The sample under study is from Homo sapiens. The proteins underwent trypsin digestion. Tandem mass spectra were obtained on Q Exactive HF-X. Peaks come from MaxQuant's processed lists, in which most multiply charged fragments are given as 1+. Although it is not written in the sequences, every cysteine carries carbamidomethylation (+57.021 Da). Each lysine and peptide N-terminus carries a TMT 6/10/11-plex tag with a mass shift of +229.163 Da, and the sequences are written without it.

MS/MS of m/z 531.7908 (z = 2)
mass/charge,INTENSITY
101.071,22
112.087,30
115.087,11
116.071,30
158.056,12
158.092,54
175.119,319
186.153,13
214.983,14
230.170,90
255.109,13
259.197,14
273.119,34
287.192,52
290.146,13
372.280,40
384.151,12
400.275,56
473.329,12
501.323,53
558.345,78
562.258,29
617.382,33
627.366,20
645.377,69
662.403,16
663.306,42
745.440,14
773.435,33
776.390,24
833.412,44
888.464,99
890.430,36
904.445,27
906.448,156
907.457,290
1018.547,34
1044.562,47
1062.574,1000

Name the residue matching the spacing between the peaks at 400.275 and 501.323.
The difference is 101.048, which corresponds to threonine (T), residue mass 101.048.

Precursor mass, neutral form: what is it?
1061.567 Da, from (m/z − 1.00728) × 2.

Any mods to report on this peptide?
No, none.

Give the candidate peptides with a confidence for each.
GLTGSQDR (99%)

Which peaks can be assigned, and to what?
y1: 175.119
y2: 290.146
y5: 562.258
y6: 663.306
y7: 776.390
b1: 287.192
b2: 400.275
b3: 501.323
b4: 558.345
b5: 645.377
b6: 773.435
b7: 888.464
y1-NH3: 158.092
y2-NH3: 273.119
b5-H2O: 627.366
a1: 259.197
a2: 372.280
a3: 473.329
a5: 617.382
a6: 745.440
parent: 1062.574
immonium Q: 101.071
immonium R-NH3: 112.087
intact tag: 230.170

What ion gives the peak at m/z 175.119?
The m/z 175.119 peak is y1, meaning the last residue (R), charge 1+.

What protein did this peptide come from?
Ubiquitin-like modifier-activating enzyme 1 (UBA1, P22314), residues 777 to 784.